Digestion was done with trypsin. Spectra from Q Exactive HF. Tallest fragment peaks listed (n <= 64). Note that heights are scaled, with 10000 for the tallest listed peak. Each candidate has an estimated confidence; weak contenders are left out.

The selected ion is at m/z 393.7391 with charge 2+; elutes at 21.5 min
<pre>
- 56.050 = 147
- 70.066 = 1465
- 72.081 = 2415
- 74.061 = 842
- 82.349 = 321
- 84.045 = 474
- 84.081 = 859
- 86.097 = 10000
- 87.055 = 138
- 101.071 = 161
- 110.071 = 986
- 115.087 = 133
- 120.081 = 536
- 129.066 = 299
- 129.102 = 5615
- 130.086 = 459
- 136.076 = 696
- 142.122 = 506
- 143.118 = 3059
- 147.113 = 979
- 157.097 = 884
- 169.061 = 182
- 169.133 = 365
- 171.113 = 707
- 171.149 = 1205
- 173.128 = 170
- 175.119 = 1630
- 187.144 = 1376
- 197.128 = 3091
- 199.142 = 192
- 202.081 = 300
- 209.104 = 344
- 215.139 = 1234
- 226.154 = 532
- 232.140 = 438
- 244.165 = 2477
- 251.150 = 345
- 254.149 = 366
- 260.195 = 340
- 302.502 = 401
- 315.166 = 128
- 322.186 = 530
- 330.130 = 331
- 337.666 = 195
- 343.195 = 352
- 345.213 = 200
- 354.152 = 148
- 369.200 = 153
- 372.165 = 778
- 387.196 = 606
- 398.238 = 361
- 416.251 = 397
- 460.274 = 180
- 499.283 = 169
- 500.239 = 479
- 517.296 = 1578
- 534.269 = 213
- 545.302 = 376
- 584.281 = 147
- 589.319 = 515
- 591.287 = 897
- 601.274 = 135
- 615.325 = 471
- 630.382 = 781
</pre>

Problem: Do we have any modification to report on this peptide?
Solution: No, there is none to report.

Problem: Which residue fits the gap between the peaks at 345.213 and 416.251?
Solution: Taking the difference yields 71.038, in agreement with alanine (A), residue mass 71.037.

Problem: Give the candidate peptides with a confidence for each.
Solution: {"GVITATPK": 0.99}

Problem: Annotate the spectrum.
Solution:
86.097	immonium L/I
129.102	a2
197.128	int IT-H2O
244.165	y2
72.081	immonium V
517.296	y5
70.066	immonium P
187.144	int IT-CO
215.139	int IT
147.113	y1
157.097	b2
84.081	immonium K-NH3
74.061	immonium T
630.382	y6
226.154	y2-H2O
130.086	y1-NH3
416.251	y4
398.238	y4-H2O
345.213	y3
499.283	y5-H2O

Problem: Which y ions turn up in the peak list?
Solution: y1, y2, y3, y4, y5 and y6.